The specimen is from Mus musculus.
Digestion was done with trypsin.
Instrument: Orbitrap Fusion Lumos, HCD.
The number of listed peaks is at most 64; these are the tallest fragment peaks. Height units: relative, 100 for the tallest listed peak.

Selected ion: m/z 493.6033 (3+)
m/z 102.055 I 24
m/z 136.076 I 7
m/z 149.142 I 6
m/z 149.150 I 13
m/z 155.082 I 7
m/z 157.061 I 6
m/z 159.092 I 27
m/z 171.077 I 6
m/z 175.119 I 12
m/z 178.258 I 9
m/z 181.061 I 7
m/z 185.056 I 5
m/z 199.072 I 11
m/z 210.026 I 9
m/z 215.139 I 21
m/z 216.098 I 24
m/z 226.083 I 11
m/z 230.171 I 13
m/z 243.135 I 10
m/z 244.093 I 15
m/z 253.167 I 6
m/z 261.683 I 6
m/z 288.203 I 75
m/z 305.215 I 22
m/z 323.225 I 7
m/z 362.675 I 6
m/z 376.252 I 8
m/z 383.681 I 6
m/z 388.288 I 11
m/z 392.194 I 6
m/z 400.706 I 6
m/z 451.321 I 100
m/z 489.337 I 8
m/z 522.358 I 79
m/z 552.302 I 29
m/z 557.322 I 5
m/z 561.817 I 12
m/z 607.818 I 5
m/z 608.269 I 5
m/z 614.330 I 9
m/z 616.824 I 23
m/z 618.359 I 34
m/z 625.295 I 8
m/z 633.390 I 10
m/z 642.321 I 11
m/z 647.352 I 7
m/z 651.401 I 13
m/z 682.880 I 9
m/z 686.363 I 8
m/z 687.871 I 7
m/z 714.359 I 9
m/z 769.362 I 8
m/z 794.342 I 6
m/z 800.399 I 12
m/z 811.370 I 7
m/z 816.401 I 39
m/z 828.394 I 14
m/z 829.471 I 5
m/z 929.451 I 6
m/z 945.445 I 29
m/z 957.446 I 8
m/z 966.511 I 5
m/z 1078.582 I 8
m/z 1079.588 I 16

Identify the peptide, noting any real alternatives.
{"NEIREWEAK[TMTpro]": "99%"}

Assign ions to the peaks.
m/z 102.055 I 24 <immonium E>
m/z 136.076 I 7 <none>
m/z 149.142 I 6 <none>
m/z 149.150 I 13 <none>
m/z 155.082 I 7 <none>
m/z 157.061 I 6 <none>
m/z 159.092 I 27 <immonium W>
m/z 171.077 I 6 <none>
m/z 175.119 I 12 <none>
m/z 178.258 I 9 <none>
m/z 181.061 I 7 <none>
m/z 185.056 I 5 <none>
m/z 199.072 I 11 <none>
m/z 210.026 I 9 <none>
m/z 215.139 I 21 <internal-EI-CO>
m/z 216.098 I 24 <a2>
m/z 226.083 I 11 <b2-H2O>
m/z 230.171 I 13 <none>
m/z 243.135 I 10 <internal-EI>
m/z 244.093 I 15 <b2>
m/z 253.167 I 6 <y2-NH3++>
m/z 261.683 I 6 <y2++>
m/z 288.203 I 75 <none>
m/z 305.215 I 22 <whole tag>
m/z 323.225 I 7 <none>
m/z 362.675 I 6 <none>
m/z 376.252 I 8 <none>
m/z 383.681 I 6 <none>
m/z 388.288 I 11 <none>
m/z 392.194 I 6 <none>
m/z 400.706 I 6 <none>
m/z 451.321 I 100 <y1>
m/z 489.337 I 8 <none>
m/z 522.358 I 79 <y2>
m/z 552.302 I 29 <none>
m/z 557.322 I 5 <none>
m/z 561.817 I 12 <y6++>
m/z 607.818 I 5 <none>
m/z 608.269 I 5 <none>
m/z 614.330 I 9 <a5>
m/z 616.824 I 23 <none>
m/z 618.359 I 34 <y7++>
m/z 625.295 I 8 <b5-NH3>
m/z 633.390 I 10 <y3-H2O>
m/z 642.321 I 11 <b5>
m/z 647.352 I 7 <none>
m/z 651.401 I 13 <y3>
m/z 682.880 I 9 <y8++>
m/z 686.363 I 8 <none>
m/z 687.871 I 7 <none>
m/z 714.359 I 9 <none>
m/z 769.362 I 8 <none>
m/z 794.342 I 6 <none>
m/z 800.399 I 12 <none>
m/z 811.370 I 7 <b6-NH3>
m/z 816.401 I 39 <none>
m/z 828.394 I 14 <b6>
m/z 829.471 I 5 <none>
m/z 929.451 I 6 <a7>
m/z 945.445 I 29 <none>
m/z 957.446 I 8 <b7>
m/z 966.511 I 5 <none>
m/z 1078.582 I 8 <none>
m/z 1079.588 I 16 <none>

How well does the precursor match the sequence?
The expected m/z is 493.6023, making the error +2.1 ppm.

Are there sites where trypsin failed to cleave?
The sequence shows 1: after R4.